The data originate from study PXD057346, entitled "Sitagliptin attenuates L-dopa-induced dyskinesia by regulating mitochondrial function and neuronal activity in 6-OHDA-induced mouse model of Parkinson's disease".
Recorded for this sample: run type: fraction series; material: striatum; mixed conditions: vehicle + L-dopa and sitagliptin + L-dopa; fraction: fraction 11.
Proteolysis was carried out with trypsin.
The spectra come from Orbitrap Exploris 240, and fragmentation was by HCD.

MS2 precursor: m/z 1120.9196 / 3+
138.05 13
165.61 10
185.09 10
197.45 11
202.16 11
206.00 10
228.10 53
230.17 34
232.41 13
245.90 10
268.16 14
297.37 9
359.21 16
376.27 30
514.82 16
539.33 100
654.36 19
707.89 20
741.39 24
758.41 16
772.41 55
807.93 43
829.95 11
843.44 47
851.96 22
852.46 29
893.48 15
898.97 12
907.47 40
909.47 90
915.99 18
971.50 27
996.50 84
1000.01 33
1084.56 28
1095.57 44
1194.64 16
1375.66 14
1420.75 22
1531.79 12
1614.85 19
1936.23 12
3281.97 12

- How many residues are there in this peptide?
  It contains 25 residues.

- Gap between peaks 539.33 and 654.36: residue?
  Taking the difference yields 115.03, in agreement with aspartate (D), residue mass 115.03.

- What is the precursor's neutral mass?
  Applying (m/z − 1.00728) × 3 yields 3359.737 Da.

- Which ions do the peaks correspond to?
  376.27 = y1 +K(+229.16), 539.33 = y2 +Y, 654.36 = y3 +D, 741.39 = y4 +S, 909.47 = y6 +PA, 996.50 = y7 +S, 1095.57 = y8 +V, 1194.64 = y9 +V, 359.21 = b1 +(+229.16)-E, 514.82 = b5(2+), 707.89 = b8(2+) +QEE, 772.41 = b9(2+) +E, 1614.85 = b10 +A, 807.93 = b10(2+), 843.44 = b11(2+) +A, 907.47 = b12(2+) +Q, 971.50 = b13(2+) +Q, 1000.01 = b14(2+) +G, 185.09 = internal-SP, 268.16 = internal-PAV, 230.17 = whole tag

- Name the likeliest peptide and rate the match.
  - (+229.16)-ELAQK(+229.16)QEEEAAQQGPAVVSPASDYK(+229.16) | 0.99

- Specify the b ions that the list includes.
  b1, b5, b8, b9, b10, b11, b12, b13 and b14.

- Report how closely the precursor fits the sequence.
  A theoretical m/z of 1120.9345 puts the error at -13.3 ppm.